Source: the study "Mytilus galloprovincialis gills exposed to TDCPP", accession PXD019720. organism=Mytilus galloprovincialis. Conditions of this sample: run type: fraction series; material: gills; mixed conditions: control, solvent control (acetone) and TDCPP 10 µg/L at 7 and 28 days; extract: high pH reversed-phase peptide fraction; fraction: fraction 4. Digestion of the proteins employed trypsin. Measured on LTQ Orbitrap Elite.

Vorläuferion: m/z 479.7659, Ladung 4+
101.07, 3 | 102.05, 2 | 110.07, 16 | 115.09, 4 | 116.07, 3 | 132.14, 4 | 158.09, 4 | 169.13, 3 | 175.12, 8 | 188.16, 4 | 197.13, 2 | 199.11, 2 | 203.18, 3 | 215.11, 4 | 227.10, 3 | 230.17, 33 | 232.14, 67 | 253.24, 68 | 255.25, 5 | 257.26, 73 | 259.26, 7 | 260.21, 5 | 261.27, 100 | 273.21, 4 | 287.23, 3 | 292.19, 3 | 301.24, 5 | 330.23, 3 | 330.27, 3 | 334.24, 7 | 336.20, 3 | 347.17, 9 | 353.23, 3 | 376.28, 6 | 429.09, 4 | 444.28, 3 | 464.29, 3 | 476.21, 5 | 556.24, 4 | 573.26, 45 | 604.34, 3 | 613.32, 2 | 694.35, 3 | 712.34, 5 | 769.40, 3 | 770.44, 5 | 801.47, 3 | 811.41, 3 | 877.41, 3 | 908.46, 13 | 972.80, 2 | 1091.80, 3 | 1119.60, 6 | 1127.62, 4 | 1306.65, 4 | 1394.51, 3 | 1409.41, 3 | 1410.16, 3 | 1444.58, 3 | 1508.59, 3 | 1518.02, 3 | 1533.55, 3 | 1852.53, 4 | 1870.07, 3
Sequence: [TMT6plex]-M[Oxidation]K[TMT6plex]QEPVRPEDGR
Confidence: near certain, 99%
Could also be: n/a
Modified residues: a TMT 6/10/11-plex tag on the N-terminus, oxidation on M1 and a TMT 6/10/11-plex tag on K2 | Elemental formula: C75[13C]8H140N22[15N]2O25S | Monoisotopic mass: 1915.0351 Da | Cleavages seen: 5 of 11 | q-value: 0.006 | Protein: Ras homolog gene family, member A (MGAL_10B023051, A0A8B6BV11) | Protein positions: 87-98 | Taxon: Mytilus galloprovincialis | Stretches of unproven order: M1-R7
Peak labels:
232.14	y2
573.26	y5
230.17	whole tag
908.46	y8-17
347.17	y3
175.12	y1
712.34	y6-17
476.21	y4
158.09	y1-17
215.11	y2-17
556.24	y5-17
811.41	y7-17
101.07	immonium Q
353.23	internal PVR
694.35	internal PVRPED
102.05	immonium E